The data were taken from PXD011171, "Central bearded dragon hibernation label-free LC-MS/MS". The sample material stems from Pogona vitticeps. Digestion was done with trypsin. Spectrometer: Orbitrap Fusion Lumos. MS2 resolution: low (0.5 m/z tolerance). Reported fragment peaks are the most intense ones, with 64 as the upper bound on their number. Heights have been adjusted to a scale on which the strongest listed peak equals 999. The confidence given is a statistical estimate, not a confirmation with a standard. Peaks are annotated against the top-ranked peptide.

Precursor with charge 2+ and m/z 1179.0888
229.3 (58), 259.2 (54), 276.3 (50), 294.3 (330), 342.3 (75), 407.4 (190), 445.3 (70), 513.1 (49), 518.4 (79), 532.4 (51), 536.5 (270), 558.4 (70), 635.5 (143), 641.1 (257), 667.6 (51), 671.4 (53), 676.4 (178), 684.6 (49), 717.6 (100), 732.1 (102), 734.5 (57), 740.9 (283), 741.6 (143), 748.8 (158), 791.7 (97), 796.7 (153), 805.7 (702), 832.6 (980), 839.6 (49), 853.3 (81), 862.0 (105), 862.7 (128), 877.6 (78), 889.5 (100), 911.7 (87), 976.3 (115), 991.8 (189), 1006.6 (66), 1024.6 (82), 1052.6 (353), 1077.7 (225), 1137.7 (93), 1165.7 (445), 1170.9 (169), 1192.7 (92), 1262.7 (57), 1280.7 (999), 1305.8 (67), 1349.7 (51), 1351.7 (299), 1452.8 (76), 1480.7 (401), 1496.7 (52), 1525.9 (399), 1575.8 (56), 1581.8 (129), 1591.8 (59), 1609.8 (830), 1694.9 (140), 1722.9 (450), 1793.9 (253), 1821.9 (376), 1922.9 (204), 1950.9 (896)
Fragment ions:
y2 +FK: 294.3
y3 +I: 407.4
y4 +E: 536.5
y5 +V: 635.5
y7 +EL: 877.6
y8 +E: 1006.6
y9 +A: 1077.7
y10 +D: 1192.7
y11 +L: 1305.8
y13 +GY: 1525.9
y17^2: 991.8
b4: 532.4
b6 +NA: 717.6
b7 +D: 832.6
b8 +G: 889.5
b9 +Y: 1052.6
b10 +L: 1165.7
b11 +D: 1280.7
b11^2: 641.1
b12 +A: 1351.7
b12^2: 676.4
b13 +E: 1480.7
b13^2: 740.9
b14 +E: 1609.8
b14^2: 805.7
b15 +L: 1722.9
b15^2: 862.0
b16 +V: 1821.9
b16^2: 911.7
b17 +E: 1950.9
b17^2: 976.3
y2-H2O: 276.3
y4-H2O: 518.4
b11-H2O: 1262.7
b13-H2O^2: 732.1
b14-H2O: 1591.8
a9: 1024.6
a10: 1137.7
a13: 1452.8
a14: 1581.8
a16: 1793.9
a17: 1922.9
a15 or y15-NH3: 1694.9
Call: IFDRNADGYLDAEELVEIFK [99%]
PTMs: none; Chemical formula: C107H161N25O35; Monoisotopic mass: 2356.1587 Da; Explained intensity: 87%; Backbone bonds with an ion: 15 of 19; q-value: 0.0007; Protein: Calglandulin (TNNC2, A0A6J0URS6); Neutral mass: 2356.163 Da; Order not fixed by the main ion series: I1-D3, N5-A6, F19-K20